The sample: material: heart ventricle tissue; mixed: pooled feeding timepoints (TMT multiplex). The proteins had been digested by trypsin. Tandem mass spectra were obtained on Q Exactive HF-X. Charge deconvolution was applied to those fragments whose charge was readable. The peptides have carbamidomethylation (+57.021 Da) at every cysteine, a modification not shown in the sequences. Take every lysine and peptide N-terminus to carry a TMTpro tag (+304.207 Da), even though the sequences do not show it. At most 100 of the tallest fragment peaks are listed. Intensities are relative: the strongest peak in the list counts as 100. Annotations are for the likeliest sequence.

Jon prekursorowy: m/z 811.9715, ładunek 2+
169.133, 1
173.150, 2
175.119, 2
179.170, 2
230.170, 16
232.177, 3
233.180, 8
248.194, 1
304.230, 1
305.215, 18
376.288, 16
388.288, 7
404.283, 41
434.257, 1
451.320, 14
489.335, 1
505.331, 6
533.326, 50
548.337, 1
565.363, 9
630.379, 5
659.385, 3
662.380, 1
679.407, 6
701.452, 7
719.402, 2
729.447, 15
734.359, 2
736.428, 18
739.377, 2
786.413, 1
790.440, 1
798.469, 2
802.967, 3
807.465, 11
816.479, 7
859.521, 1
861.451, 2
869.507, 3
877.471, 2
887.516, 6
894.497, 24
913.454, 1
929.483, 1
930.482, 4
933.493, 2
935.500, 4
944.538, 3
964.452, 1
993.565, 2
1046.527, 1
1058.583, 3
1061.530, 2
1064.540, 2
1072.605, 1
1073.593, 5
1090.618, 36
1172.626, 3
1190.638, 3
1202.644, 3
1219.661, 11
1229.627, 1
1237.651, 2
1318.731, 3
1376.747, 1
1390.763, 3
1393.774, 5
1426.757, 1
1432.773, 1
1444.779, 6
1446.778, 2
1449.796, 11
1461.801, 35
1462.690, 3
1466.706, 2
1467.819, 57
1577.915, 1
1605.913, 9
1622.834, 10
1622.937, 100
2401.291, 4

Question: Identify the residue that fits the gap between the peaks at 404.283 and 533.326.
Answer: Observed difference: 129.043. Matching residue: glutamate (E). Residue mass: 129.043.

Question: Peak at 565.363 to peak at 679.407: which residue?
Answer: gap=114.044; residue=asparagine (N); residue mass=114.043

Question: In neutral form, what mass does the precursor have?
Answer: Evaluating 2 × (m/z − 1.00728) gives 1621.928 Da.

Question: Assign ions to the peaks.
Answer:
mz,ion
1622.937,p
533.326,b2
404.283,b1
1090.618,y8
894.497,y6
736.428,y4
305.215,intact tag
376.288,a1
729.447,b4
451.320,y1
1219.661,y9
807.465,y5
565.363,y2
701.452,a4
816.479,b5
887.516,b6
505.331,a2
679.407,y3
630.379,b3
1073.593,y8-NH3
802.967,p-H2O++
1058.583,b8
944.538,b7
1172.626,b9
869.507,b6-H2O
1202.644,y9-NH3
993.565,y7
877.471,y6-NH3
798.469,b5-H2O
719.402,y4-NH3
548.337,y2-NH3
790.440,y5-NH3
662.380,y3-NH3
859.521,a6
1072.605,y8-H2O

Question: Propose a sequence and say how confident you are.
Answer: VEPVSAGNNK
Confidence in the match: 0.99

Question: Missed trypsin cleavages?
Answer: Missed sites: 0.

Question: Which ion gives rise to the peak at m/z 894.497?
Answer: Identity of m/z 894.497: y6 - the last 6 residues (SAGNNK), charge 1+.

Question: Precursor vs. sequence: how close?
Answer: Theory gives m/z 811.9715; the error is then 0.0 ppm.